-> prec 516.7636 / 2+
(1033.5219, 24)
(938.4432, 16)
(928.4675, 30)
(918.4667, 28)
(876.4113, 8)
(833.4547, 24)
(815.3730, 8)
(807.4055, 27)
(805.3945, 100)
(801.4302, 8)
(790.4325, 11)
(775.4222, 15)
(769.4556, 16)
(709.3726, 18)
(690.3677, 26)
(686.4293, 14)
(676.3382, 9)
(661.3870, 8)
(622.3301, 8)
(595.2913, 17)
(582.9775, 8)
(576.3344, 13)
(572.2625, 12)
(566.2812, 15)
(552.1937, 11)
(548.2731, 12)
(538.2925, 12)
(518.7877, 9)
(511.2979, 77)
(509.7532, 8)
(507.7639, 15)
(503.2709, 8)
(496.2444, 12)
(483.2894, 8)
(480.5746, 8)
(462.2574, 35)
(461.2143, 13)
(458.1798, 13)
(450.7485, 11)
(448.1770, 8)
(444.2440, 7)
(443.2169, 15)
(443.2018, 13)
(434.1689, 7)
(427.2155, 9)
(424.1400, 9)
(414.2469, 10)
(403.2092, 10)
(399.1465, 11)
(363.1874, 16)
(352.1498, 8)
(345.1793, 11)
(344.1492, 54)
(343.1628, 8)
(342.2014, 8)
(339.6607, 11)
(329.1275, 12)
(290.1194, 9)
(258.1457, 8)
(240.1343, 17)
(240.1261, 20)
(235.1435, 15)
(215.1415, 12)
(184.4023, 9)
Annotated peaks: 805.3945 is y7 | 462.2574 is y4 | 918.4667 is y8 | 690.3677 is y6 | 363.1874 is y3 | 507.7639 is prec-18^2+ | 443.2169 is int DDLV | 345.1793 is y3-18 | 343.1628 is b3 | 342.2014 is int LVE | 444.2440 is y4-18
Assignment: NLDDLVEKS (confidence 0.99)
Precursor mass error: -0.8 ppm | Matched intensity: 26% | Bonds covered: 5 of 8 | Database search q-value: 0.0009 | From protein: Colicin V production protein CvpA (CCNA_01731, A0A0H3CA62) | Protein positions: 196-204 | Taxon: Caulobacter vibrioides | Neutral mass: 1031.513 Da | Termini: one end was not made by the enzyme

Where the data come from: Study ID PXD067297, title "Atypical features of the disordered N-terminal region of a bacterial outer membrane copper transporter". Sample: Caulobacter vibrioides NA1000. Sample conditions: strain: NA1000; medium: PYE. Digestion: trypsin. MS instrument: timsTOF Pro.